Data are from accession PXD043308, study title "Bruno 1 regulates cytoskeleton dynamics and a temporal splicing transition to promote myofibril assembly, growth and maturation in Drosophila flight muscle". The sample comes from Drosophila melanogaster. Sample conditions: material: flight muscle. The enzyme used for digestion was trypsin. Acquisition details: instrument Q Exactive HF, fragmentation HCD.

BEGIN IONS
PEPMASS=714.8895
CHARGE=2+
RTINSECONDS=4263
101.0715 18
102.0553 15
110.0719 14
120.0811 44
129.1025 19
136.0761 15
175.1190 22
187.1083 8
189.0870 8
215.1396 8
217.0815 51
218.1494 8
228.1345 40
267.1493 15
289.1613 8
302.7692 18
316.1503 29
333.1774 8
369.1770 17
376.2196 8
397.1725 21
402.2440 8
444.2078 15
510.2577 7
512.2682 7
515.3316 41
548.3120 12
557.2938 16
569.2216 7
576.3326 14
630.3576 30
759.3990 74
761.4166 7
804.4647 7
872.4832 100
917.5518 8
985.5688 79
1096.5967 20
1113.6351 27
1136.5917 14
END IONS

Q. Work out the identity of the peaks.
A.
imm(Q) 101.0715
imm(E) 102.0553
y1 175.1190
a2 189.0870
b2 217.0815
internal VQ 228.1345
y2 289.1613
b3 316.1503
y3 402.2440
b4 444.2078
y4 515.3316
y9-H2O^2+ 548.3120
b5 557.2938
y5 630.3576
y6 759.3990
y7 872.4832
y8 985.5688
y9-NH3 1096.5967
y9 1113.6351

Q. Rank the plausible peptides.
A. TDVQLIEDLINR (confident)

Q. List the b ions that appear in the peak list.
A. b2, b3, b4 and b5.